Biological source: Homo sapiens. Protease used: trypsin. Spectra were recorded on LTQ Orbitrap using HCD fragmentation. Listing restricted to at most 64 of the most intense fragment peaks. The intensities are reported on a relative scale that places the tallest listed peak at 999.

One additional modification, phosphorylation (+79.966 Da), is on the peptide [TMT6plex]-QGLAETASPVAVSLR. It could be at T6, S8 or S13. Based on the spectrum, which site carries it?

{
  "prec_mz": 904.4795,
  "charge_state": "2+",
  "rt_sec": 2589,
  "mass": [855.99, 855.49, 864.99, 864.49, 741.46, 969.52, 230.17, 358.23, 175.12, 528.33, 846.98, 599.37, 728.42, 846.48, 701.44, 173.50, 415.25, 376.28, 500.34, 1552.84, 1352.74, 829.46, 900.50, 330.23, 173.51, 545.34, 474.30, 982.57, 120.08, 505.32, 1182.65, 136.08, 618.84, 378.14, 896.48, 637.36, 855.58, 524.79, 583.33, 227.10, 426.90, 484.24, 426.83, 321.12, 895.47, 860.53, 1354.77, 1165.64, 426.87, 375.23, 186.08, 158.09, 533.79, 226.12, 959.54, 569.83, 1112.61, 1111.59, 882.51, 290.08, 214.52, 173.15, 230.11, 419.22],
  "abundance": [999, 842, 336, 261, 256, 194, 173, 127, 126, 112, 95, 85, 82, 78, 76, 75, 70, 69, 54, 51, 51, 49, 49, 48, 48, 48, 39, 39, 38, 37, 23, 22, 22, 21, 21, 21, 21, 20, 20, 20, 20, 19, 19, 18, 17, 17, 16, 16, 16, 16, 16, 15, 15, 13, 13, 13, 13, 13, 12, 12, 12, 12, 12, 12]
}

Localized to S8: [TMT6plex]-QGLAETAS[Phospho]PVAVSLR. The observation of b6 at 829.46 and b7 at 900.50 is consistent with S8 and inconsistent with T6. Ion evidence (y4 at 474.30, y5 at 545.34 and y7 at 741.46) fits S8, not S13.

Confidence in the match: firm, 99%
Peak annotations:
175.12 → y1
375.23 → y3
474.30 → y4
545.34 → y5
741.46 → y7
358.23 → b1
415.25 → b2
528.33 → b3
599.37 → b4
728.42 → b5
829.46 → b6
900.50 → b7
158.09 → y1-NH3
982.57 → y10-H3PO4
1111.59 → y11-H3PO4
1182.65 → y12-H3PO4
1352.74 → y14-H3PO4
969.52 → b8-H3PO4
1165.64 → b10-H3PO4
330.23 → a1
500.34 → a3
855.49 → precursor-H3PO4²⁺
895.47 → precursor-H2O²⁺
230.17 → cleaved tag
855.99 → precursor-H3PO4²⁺+i